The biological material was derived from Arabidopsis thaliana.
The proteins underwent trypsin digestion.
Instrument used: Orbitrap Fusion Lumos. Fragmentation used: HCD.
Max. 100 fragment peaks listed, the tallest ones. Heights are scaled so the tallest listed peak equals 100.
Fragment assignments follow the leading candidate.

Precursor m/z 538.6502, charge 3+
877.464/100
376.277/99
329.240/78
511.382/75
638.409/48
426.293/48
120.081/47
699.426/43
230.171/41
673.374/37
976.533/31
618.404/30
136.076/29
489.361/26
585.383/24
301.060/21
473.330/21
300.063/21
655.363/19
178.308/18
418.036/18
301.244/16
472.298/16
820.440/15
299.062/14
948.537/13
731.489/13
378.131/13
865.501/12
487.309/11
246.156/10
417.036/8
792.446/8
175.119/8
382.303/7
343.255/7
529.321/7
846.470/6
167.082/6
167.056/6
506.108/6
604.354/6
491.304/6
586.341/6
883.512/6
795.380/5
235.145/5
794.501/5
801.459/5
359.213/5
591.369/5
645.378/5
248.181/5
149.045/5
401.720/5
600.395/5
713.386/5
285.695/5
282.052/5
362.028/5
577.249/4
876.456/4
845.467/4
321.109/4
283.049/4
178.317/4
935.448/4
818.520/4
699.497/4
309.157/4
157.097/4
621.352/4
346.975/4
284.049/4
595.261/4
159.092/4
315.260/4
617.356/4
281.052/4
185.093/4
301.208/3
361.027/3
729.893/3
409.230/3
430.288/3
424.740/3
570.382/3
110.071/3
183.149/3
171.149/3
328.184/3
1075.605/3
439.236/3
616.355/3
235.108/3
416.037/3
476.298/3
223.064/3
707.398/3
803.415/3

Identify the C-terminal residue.
K, that is, lysine.

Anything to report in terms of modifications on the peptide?
Yes. Mods: a TMT 6/10/11-plex tag on the N-terminus and a TMT 6/10/11-plex tag on K11.

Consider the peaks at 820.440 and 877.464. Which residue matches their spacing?
Gap of 57.024 observed, consistent with residue mass 57.021 for glycine (G).

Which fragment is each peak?
877.464: b7, 376.277: y1, 638.409: y3, 120.081: immonium F, 230.171: tag ion, 673.374: b5, 976.533: b8, 136.076: immonium Y, 655.363: b5-18, 820.440: b6, 948.537: a8, 792.446: a6, 343.255: b1, 529.321: b3, 586.341: b4, 794.501: y5, 645.378: a5, 315.260: a1, 1075.605: b9

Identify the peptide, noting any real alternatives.
(tmt)-LGEGSFGVVYK(tmt)
Certainty: confident
Competing matches: n/a

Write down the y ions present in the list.
y1, y3 and y5.

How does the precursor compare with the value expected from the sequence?
A theoretical m/z of 538.6483 puts the error at +3.5 ppm.

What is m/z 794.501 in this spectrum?
m/z 794.501: y5, the last 5 residues (GVVYK), charge 1+.